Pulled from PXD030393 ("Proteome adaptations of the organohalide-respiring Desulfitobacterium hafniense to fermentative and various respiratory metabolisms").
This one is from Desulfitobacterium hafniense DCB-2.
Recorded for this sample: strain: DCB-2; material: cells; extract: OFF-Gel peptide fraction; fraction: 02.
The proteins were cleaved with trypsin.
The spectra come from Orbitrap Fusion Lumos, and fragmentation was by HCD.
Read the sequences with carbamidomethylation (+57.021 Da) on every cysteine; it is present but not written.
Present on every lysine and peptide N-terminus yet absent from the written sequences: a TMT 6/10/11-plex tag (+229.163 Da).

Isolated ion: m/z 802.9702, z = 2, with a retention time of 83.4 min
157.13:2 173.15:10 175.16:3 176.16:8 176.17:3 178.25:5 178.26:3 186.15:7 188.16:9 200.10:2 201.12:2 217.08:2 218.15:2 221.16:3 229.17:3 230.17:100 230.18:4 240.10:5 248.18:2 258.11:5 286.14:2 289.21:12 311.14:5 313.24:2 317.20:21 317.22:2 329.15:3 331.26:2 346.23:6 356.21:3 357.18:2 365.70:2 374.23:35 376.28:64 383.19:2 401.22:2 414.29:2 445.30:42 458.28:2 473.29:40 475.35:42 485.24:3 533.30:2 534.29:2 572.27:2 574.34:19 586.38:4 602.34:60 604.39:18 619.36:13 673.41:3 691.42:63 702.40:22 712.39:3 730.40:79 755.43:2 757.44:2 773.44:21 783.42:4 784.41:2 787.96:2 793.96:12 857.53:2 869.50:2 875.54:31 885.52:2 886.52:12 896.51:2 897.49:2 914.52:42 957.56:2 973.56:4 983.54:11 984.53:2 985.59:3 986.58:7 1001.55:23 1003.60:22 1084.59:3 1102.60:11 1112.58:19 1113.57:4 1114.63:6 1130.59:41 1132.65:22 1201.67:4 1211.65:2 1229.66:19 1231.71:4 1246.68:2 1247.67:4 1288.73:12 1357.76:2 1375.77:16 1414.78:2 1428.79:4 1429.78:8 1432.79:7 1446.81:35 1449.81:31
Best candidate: SGVEQAISEVK
P(correct): 0.99
Modified residues: only the fixed ones; Precursor mass error: +4.5 ppm; Backbone bonds with an ion: 9 of 10; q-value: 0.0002; Protein: Methyl-accepting chemotaxis sensory transducer with Cache sensor (Dhaf_3478, B8FQ35); Residues: 394-404; Organism: Desulfitobacterium hafniense; Observed mass: 1603.926 Da; Residues whose order the peaks leave open: A6-I7
Interpreted peaks: 376.28: y1 | 475.35: y2 | 604.39: y3 | 691.42: y4 | 875.54: y6 | 1003.60: y7 | 1132.65: y8 | 1231.71: y9 | 1288.73: y10 | 317.20: b1 | 374.23: b2 | 473.29: b3 | 602.34: b4 | 730.40: b5 | 914.52: b7 | 1001.55: b8 | 1130.59: b9 | 1229.66: b10 | 586.38: y3-H2O | 673.41: y4-H2O | 857.53: y6-H2O | 985.59: y7-H2O | 986.58: y7-NH3 | 1114.63: y8-H2O | 356.21: b2-H2O | 712.39: b5-H2O | 783.42: b6-H2O | 784.41: b6-NH3 | 896.51: b7-H2O | 897.49: b7-NH3 | 983.54: b8-H2O | 984.53: b8-NH3 | 1112.58: b9-H2O | 1113.57: b9-NH3 | 1211.65: b10-H2O | 289.21: a1 | 346.23: a2 | 445.30: a3 | 574.34: a4 | 702.40: a5 | 886.52: a7 | 973.56: a8 | 1102.60: a9 | 1201.67: a10 | 793.96: p-H2O++ | 200.10: internal-QA | 201.12: internal-IS | 217.08: internal-SE | 240.10: internal-EQ-H2O | 258.11: internal-EQ | 286.14: internal-GVE | 311.14: internal-EQA-H2O | 329.15: internal-EQA | 357.18: internal-VEQ | 230.17: cleaved tag